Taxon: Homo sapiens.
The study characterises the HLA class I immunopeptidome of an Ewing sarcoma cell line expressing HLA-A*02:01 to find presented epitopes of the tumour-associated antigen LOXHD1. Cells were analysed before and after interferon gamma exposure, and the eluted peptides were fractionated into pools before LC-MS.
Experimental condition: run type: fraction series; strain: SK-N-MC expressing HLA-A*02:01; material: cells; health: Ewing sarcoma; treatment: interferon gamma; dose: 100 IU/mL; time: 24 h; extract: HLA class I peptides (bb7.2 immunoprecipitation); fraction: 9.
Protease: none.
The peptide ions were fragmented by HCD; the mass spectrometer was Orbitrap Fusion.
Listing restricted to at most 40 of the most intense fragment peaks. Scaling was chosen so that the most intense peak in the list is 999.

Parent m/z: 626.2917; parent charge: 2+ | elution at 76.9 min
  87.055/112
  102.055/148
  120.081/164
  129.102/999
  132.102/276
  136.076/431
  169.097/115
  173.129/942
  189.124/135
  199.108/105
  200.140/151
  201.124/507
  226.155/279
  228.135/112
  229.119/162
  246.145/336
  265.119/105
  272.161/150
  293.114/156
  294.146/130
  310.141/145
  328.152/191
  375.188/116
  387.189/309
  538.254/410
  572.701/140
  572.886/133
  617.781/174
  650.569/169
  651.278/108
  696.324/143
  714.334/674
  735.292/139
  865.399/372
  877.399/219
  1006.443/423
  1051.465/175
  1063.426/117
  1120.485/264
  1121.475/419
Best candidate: SLADPTEYENL [0.99]
PTMs: none
Theoretical neutral mass: 1250.5667 Da
Precursor error: +1.7 ppm
Cleavages seen: 7 of 10
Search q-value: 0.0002
Order not shown by the fragments: S1-L2, P5-E7
Fragment ions:
173.129 → a2
714.334 → b7
201.124 → b2
136.076 → Y immonium
1006.443 → b9
538.254 → y4
865.399 → y7
246.145 → y2
387.189 → b4
132.102 → y1
1120.485 → b10
877.399 → b8
328.152 → internal PTE
1051.465 → y9
617.781 → precursor-NH3(2+)
229.119 → y2-NH3
293.114 → internal EY
272.161 → b3
102.055 → E immonium
310.141 → internal PTE-H2O
696.324 → b7-H2O
375.188 → y3
228.135 → y2-H2O
87.055 → N immonium
199.108 → internal PT
265.119 → internal EY-CO